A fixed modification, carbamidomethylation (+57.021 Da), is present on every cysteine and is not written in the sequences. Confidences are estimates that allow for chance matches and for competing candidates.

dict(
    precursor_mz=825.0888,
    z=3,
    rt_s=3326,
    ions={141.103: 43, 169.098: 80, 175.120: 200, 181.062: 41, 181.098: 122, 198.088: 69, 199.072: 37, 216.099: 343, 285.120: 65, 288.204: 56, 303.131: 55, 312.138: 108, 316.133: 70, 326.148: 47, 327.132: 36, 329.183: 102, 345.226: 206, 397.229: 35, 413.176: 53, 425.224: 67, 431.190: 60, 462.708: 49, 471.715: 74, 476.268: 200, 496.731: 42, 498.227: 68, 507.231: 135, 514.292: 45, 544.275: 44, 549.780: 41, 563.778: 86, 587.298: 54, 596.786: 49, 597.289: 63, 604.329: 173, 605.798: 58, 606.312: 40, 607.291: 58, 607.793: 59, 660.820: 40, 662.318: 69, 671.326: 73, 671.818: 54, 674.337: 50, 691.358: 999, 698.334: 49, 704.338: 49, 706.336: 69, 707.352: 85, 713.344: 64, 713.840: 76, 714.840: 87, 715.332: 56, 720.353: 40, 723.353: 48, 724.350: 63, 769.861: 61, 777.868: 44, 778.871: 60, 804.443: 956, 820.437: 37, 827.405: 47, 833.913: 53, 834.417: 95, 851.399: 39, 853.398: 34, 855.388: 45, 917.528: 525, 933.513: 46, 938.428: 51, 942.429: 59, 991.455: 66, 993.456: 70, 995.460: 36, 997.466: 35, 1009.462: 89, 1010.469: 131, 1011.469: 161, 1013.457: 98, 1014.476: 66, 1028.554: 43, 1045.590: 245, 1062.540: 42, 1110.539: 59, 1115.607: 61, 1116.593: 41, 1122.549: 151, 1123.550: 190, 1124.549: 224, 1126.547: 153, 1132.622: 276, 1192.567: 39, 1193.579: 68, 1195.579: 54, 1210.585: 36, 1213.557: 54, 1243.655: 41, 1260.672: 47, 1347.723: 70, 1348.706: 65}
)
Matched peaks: 141.103 a2, 169.098 b2, 175.120 y1, 198.088 int. SQ-18, 216.099 int. SQ, 285.120 int. SQS-18, 288.204 y2, 303.131 int. SQS, 316.133 b3, 329.183 int. LSQ, 345.226 y3, 431.190 int. SQSQ, 462.708 b9-18^2, 471.715 b9^2, 476.268 y4, 498.227 b10-18^2, 507.231 b10^2, 514.292 y9-18^2, 563.778 b11^2, 587.298 y5-17, 604.329 y5, 607.291 b12^2, 607.793 b12^2 iso1, 662.318 b13-18^2, 671.326 b13^2, 674.337 y6-17, 691.358 y6, 706.336 b7-18, 714.840 b14^2, 724.350 b7, 769.861 b15-18^2, 778.871 b15^2, 804.443 y7, 855.388 b8, 917.528 y8, 942.429 b9, 995.460 b10-18, 1013.457 b10, 1028.554 y9-17, 1045.590 y9, 1062.540 b11-64, 1115.607 y10-17, 1126.547 b11, 1132.622 y10, 1195.579 b12-18, 1243.655 y11-17, 1260.672 y11, 1347.723 y12
Best hit: PAM[Oxidation]LASHMSALSQSQLISQMGIR
Chance of being right: 99%
Mods: oxidation on M3
Monoisotopic mass: 2472.2287 Da
Precursor error: +6.4 ppm
Share of listed intensity explained: 66%
Bond coverage: 18 of 22
Taxon: Homo sapiens
Observed mass: 2472.245 Da
Order not fixed by the main ion series: P1-A2, L4-H7

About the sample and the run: Species sampled: Homo sapiens. The protease here was trypsin. Fragmentation was carried out by HCD.